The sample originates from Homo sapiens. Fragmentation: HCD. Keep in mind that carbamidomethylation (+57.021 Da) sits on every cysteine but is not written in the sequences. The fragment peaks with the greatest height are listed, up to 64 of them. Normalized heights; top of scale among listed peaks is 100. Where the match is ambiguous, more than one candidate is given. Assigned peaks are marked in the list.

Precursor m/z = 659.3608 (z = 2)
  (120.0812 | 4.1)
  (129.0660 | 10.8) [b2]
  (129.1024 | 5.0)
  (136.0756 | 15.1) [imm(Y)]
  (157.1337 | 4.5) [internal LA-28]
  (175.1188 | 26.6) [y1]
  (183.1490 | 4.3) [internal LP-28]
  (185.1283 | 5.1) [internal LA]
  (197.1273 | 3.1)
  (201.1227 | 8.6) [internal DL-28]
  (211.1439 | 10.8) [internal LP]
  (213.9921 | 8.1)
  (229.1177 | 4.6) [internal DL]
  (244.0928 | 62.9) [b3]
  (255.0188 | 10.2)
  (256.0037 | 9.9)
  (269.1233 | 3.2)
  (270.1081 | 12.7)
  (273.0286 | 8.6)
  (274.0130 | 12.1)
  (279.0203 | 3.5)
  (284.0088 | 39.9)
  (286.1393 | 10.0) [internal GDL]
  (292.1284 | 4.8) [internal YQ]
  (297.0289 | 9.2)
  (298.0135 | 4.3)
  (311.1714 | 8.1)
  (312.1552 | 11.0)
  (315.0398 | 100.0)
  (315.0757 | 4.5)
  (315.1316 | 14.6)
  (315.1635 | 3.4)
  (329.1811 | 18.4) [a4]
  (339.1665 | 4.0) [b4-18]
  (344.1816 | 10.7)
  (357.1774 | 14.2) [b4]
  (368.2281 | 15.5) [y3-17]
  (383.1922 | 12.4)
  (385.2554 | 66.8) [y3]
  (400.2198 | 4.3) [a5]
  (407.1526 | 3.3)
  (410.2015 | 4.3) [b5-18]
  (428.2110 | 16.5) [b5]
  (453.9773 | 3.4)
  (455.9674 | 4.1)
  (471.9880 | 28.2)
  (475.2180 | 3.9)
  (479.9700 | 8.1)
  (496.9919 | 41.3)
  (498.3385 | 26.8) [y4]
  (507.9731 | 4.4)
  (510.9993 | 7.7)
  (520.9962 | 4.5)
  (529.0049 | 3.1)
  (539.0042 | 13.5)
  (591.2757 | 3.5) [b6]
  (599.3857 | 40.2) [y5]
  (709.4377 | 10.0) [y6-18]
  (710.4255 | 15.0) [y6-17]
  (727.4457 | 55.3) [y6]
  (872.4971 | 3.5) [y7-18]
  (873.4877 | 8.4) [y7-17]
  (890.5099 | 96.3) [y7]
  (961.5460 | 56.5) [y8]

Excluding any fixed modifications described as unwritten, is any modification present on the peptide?
Negative.

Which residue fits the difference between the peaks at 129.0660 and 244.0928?
Gap 115.0268: aspartate (D), residue mass 115.0269.

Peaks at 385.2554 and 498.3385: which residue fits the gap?
The interval measures 113.0831 and matches leucine or isoleucine (L/I), residue mass 113.0841.

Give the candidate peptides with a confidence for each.
AGDLAYQTLPLR
Confidence in the match: 99%

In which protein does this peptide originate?
Lck-interacting transmembrane adapter 1 (LIME1, Q9H400), residues 230 to 241.